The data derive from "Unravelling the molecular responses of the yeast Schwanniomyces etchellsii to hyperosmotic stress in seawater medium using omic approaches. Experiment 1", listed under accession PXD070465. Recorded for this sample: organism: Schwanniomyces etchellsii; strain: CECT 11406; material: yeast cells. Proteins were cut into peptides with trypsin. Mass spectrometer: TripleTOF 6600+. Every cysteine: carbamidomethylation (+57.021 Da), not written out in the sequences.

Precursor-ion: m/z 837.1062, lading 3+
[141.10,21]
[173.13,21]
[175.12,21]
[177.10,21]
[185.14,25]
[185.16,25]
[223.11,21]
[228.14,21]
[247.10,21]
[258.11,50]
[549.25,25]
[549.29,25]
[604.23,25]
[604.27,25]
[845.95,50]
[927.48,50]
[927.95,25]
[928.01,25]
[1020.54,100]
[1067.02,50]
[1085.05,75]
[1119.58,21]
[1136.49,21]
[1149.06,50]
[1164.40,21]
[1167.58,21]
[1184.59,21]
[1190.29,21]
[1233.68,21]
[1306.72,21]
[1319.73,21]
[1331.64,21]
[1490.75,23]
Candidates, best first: {"VLQESVYGLTNDAEVKESSIVTK": 0.60, "something unlisted": 0.40}
Fragment assignments: a_2 = 185.16, y_16++ = 845.95, y_17++ = 927.48, y_20++ = 1085.05